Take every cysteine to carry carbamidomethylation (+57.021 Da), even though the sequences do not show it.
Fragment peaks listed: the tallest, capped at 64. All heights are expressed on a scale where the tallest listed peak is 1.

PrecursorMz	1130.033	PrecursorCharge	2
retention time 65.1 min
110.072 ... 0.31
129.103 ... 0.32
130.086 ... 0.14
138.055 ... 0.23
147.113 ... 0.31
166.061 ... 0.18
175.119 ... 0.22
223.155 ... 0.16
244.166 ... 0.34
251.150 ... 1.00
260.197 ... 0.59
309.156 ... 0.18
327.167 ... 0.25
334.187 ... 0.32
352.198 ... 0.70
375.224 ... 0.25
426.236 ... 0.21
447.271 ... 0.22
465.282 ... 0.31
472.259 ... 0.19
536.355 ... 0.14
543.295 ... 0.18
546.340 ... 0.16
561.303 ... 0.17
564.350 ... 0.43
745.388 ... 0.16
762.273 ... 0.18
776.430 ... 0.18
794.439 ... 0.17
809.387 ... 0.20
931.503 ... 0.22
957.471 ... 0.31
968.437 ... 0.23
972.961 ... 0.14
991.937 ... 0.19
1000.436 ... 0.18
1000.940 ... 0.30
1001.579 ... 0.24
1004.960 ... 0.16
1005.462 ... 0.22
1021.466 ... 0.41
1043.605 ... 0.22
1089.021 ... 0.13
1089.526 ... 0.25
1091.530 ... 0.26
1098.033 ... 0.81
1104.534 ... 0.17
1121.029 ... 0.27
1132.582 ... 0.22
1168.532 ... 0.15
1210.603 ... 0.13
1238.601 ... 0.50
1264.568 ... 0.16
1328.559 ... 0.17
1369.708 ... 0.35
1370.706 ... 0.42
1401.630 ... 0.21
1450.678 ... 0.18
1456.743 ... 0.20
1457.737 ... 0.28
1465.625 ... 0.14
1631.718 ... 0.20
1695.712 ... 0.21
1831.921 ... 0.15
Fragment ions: imm. H (110.07), y1-H2O (129.10), y1-NH3 (130.09), y1 (147.11), a2 (223.16), b2 (251.15), y2 (260.20), b3-H2O (334.19), b3 (352.20), y3 (375.22), b4-H2O (447.27), b4 (465.28), a5 (536.36), y4-H2O (543.30), b5-H2O (546.34), y4 (561.30), b5 (564.35), y6-CH4SO (745.39), int(PDM[Oxidation]TWD) (762.27), b7-H2O (776.43), b7 (794.44), y6 (809.39), b8 (931.50), y8-CH4SO (957.47), y16-CH4SO^2 (972.96), b16^2 (1000.44), b16^2 13C (1000.94), y16^2 (1004.96), y16^2 13C (1005.46), y8 (1021.47), b9 (1091.53), parent-CH4SO^2 (1098.03), y9-CH4SO (1104.53), parent-H2O^2 (1121.03), y9 (1168.53), a10 (1210.60), b10 (1238.60), y10-CH4SO (1264.57), y10 (1328.56), y11-CH4SO (1401.63), b12 (1450.68), y11 (1465.63), y13-CH4SO (1631.72), y13 (1695.71)
ID: LHTLVTEHCFPDM[Oxidation]TWDIK 99%
Bond coverage: 13 of 17 | Species: Homo sapiens

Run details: The sample was taken from Homo sapiens. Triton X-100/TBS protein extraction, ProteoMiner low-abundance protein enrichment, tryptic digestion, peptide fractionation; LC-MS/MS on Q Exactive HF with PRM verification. The sample: material: bladder tissue; method: LC-MS/MS, Q Exactive HF. The enzyme used for digestion was trypsin. Fragmentation method: HCD.